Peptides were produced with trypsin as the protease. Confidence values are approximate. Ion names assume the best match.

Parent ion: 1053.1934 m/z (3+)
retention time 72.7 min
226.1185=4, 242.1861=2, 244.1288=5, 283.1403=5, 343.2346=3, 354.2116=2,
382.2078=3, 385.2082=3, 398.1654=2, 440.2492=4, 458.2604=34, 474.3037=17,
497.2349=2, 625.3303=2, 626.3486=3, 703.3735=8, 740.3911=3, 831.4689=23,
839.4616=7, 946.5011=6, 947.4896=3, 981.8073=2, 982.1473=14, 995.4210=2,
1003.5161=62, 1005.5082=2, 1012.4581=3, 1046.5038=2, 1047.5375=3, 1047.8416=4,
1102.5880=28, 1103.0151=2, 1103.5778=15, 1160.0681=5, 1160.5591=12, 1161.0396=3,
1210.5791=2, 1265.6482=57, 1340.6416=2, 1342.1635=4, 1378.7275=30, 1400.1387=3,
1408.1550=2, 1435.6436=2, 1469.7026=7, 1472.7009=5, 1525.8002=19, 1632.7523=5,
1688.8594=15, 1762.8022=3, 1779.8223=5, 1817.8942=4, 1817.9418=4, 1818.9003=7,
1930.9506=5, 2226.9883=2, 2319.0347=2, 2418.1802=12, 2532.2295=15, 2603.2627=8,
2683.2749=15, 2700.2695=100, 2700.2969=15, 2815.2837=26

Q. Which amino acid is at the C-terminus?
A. R (arginine).

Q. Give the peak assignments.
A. 1003.5161 y(9), 1265.6482 y(11), 458.2604 b(4), 1378.7275 y(12), 1102.5880 y(10), 831.4689 y(7), 1525.8002 y(13), 474.3037 y(4), 1688.8594 y(14), 2532.2295 y(21), 2683.2749 y(23)-NH3, 2700.2969 y(23), 2418.1802 y(20), 703.3735 y(6), 2603.2627 y(22), 1469.7026 b(13), 1818.9003 y(15) M+1, 839.4616 b(8), 946.5011 y(8), 244.1288 int. KD, 1632.7523 b(14), 1160.0681 y(19) 2+, 283.1403 int. PAN, 1779.8223 b(15), 1342.1635 y(23)-NH3 2+, 440.2492 b(4)-H2O, 1817.8942 y(15), 1762.8022 b(15)-NH3, 626.3486 b(6), 343.2346 b(3), 382.2078 int. PANV, 740.3911 b(7), 1340.6416 b(12), 1408.1550 y(24) 2+, 398.1654 int. DPAN, 242.1861 int. LK

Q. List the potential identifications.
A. TLKDPANVNNC[+57.0215]IEYFLYVGDKNDSLVR [99%]

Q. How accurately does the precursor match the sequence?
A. Calculated m/z: 1053.1923; error: +1.1 ppm.

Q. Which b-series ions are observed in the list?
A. b3, b4, b6, b7, b8, b12, b13, b14 and b15.

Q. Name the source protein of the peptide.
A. Uncharacterized protein (SMACR_12071, A0A8S8ZY69), residues 966 to 992.

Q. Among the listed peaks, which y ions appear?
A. y4, y6, y7, y8, y9, y10, y11, y12, y13, y14, y15, y19, y20, y21, y22, y23 and y24.